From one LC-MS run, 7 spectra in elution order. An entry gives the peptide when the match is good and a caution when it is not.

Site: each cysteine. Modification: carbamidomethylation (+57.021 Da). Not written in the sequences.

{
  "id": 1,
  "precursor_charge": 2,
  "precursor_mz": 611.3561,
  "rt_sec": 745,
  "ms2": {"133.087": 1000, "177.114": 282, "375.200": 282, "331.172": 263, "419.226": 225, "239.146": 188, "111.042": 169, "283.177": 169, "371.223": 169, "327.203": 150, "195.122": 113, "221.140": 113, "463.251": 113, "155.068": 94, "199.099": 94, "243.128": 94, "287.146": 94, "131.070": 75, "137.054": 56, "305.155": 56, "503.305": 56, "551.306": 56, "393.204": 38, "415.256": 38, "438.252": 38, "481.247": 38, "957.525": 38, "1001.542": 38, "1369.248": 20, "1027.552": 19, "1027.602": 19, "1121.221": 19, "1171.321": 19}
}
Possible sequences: unassigned

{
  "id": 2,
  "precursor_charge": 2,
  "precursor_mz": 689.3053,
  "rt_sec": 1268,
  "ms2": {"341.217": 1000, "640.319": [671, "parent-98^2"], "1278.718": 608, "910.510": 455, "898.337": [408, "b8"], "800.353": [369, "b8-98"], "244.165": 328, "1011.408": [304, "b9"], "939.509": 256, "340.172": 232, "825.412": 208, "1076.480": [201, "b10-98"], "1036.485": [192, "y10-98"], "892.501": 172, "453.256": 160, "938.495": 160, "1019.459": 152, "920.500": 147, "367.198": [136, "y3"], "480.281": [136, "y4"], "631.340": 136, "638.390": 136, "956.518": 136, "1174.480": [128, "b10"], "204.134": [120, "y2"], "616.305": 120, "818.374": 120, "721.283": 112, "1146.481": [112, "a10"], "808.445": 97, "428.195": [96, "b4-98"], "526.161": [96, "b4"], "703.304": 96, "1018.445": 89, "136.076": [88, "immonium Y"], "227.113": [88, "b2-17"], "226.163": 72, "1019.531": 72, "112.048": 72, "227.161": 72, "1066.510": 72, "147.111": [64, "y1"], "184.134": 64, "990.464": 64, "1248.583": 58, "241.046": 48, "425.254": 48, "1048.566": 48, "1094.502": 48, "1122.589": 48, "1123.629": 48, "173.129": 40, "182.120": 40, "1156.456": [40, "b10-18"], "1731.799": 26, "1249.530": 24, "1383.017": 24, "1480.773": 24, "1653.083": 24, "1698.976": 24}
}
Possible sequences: {"SRS(ph)DLGSDLYGK": "55%", "SRSDLGS(ph)DLYGK": "35%", "S(ph)RSDLGSDLYGK": "10%"}

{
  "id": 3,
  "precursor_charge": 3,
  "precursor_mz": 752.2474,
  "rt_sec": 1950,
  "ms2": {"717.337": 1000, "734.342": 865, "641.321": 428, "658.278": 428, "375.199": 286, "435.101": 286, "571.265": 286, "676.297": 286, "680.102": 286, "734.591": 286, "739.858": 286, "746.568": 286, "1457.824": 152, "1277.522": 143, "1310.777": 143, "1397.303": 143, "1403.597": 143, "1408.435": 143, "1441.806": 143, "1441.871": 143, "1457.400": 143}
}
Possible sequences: no confident match

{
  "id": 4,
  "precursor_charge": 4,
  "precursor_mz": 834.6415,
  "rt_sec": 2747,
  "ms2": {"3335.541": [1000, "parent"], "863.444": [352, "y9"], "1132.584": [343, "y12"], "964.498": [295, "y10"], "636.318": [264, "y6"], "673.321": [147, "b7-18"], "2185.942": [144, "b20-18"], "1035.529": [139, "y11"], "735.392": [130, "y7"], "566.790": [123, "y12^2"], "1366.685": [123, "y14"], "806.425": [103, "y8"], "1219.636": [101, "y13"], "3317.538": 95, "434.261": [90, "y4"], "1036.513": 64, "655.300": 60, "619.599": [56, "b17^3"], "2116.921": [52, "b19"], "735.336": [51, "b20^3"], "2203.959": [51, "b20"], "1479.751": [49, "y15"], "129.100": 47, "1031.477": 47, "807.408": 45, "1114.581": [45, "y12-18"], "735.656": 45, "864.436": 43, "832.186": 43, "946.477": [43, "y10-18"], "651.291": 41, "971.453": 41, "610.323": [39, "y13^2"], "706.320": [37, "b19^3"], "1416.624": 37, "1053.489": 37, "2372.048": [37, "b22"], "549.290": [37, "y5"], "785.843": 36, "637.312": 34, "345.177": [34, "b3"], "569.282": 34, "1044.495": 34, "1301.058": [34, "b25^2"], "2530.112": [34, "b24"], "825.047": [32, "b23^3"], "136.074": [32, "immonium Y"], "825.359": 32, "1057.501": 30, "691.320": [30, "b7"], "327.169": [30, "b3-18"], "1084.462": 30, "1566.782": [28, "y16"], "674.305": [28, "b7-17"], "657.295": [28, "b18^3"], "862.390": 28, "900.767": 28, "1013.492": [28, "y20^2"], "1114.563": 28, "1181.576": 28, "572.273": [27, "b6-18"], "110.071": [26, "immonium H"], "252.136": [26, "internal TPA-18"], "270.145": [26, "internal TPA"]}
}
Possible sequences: {"KTDGSTTPAY(ph)AHGQHHSIFSPATGAVSDSSLK": "65%", "KTDGSTTPAYAHGQHHS(ph)IFSPATGAVSDSSLK": "15%", "KTDGSTT(ph)PAYAHGQHHSIFSPATGAVSDSSLK": "10%"}

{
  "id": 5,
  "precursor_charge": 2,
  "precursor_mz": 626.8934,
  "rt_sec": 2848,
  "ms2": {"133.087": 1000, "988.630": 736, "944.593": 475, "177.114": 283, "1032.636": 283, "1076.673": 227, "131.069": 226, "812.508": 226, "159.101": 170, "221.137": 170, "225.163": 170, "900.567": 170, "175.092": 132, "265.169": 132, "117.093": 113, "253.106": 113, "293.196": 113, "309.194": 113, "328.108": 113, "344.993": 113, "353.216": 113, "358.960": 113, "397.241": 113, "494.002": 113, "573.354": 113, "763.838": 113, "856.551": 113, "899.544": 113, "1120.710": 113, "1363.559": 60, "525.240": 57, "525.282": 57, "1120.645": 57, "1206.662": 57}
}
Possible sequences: none found

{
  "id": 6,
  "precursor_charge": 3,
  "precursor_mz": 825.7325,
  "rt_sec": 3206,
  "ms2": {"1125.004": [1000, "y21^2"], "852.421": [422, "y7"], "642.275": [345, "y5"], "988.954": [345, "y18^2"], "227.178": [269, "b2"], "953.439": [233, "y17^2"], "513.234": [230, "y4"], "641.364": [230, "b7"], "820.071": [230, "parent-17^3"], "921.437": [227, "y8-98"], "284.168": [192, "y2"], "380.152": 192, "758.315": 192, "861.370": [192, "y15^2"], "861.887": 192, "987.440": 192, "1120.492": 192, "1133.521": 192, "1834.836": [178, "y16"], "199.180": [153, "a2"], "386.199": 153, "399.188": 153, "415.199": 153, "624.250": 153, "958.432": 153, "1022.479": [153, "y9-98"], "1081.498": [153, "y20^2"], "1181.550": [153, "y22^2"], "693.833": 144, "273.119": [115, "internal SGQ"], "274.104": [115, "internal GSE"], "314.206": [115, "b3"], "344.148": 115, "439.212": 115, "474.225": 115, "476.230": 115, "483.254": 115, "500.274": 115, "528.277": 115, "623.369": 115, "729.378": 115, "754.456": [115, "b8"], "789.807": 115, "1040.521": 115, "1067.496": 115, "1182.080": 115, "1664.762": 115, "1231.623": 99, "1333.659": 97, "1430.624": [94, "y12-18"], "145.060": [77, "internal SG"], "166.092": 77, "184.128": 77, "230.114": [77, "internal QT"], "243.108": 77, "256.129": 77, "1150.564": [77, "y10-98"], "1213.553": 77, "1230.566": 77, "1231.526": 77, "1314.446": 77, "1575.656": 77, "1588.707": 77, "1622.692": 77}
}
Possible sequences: {"ILSGQAAIGSETVQTS(ph)PIENDHK": "98%"}

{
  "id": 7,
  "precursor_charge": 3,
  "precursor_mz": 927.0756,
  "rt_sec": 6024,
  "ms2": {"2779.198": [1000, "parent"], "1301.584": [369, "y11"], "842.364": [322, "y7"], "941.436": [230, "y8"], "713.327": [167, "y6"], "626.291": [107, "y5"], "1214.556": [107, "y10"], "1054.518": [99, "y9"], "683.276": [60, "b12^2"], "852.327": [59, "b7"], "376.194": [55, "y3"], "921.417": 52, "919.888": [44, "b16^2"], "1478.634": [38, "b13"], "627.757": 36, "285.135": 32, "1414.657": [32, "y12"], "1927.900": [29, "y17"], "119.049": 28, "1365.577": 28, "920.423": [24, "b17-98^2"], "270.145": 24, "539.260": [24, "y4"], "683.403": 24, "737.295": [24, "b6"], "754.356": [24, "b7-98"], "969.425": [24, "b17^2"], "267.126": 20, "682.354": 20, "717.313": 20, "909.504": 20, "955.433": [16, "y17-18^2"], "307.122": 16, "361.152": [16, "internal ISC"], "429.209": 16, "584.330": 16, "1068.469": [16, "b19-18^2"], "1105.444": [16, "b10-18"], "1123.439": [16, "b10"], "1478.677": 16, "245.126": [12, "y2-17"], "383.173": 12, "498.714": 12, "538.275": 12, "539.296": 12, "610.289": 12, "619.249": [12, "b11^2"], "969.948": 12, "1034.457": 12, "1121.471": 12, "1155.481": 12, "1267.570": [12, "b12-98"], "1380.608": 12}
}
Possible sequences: {"TTS(ph)PNRDPSSNQISCLVESSYNSR": "70%", "TT(ph)SPNRDPSSNQISCLVESSYNSR": "15%", "T(ph)TSPNRDPSSNQISCLVESSYNSR": "15%"}

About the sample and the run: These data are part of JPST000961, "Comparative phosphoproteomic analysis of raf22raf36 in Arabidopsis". The biological source of the sample is Arabidopsis thaliana. Proteins were cut into peptides with trypsin. Analysis was carried out on TripleTOF 5600.